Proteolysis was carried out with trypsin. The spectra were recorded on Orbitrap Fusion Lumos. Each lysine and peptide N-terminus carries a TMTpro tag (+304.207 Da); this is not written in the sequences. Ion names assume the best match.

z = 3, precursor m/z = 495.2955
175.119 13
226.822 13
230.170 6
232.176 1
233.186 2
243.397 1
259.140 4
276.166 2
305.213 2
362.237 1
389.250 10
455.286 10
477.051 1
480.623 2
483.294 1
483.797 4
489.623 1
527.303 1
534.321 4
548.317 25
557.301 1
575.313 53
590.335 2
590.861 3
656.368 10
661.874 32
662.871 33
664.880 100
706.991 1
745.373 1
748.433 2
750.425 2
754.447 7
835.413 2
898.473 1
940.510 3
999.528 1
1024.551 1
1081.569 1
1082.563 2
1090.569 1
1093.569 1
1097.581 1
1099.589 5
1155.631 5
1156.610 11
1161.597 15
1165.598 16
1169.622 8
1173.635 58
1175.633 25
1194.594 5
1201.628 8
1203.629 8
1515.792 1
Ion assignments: 175.12 -> y1 | 276.17 -> y2 | 389.25 -> y3 | 575.31 -> y5 | 362.24 -> b1 | 455.29 -> b3²⁺ | 483.80 -> b4²⁺ | 548.32 -> b5²⁺ | 259.14 -> y2-NH3 | 557.30 -> y5-H2O | 489.62 -> precursor-NH3³⁺ | 305.21 -> cleaved tag
Candidate peptides: {"GKN(deam)GELTR": "near certain"}
Error: -0.3 ppm; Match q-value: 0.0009; Precursor neutral mass: 1482.865 Da; Order taken from the database: K2-N3